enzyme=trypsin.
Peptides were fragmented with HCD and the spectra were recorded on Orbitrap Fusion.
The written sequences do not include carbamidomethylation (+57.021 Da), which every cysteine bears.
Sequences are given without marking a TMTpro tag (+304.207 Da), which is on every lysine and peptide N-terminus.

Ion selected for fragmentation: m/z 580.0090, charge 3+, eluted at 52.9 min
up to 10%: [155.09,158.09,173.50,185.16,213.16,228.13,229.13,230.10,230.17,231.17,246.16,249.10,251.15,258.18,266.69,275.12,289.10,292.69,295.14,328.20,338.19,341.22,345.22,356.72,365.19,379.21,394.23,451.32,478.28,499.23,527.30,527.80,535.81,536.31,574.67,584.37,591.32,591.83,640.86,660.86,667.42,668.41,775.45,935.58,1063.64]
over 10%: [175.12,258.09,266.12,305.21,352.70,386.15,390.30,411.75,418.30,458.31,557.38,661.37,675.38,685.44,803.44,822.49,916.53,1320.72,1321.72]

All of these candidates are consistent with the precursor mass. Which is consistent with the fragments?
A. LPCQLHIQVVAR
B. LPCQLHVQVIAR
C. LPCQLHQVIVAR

Answer C: LPCQLHQVIVAR. Matches among the b and y ions: 15 for A, 16 for B and 19 for C.

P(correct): 0.99
Annotation: 418.30 b1, 685.44 y6, 822.49 y7, 175.12 y1, 557.38 y5, 803.44 b4, 386.15 PCQ internal, 1321.72 y11 M+1, 458.31 y4, 675.38 b3, 661.37 y11(2+) M+1, 1320.72 y11, 390.30 a1, 916.53 b5, 411.75 y7(2+), 266.12 HQ internal, 258.09 PC internal, 305.21 whole tag, 591.83 b7(2+) M+1, 591.32 b7(2+), 935.58 y8, 660.86 y11(2+), 345.22 y3, 246.16 y2, 229.13 y2-17, 230.10 PC-28 internal, 668.41 y6-17, 158.09 y1-17, 341.22 QVI internal, 228.13 QV internal, 775.45 a4, 251.15 LH internal, 527.80 b6(2+) M+1, 527.30 b6(2+), 640.86 b8(2+), 328.20 y3-17, 365.19 HQV internal, 1063.64 y9, 499.23 PCQL internal, 213.16 VI internal, 478.28 LHQV internal, 289.10 CQ internal, 379.21 QLH internal, 185.16 VI-28 internal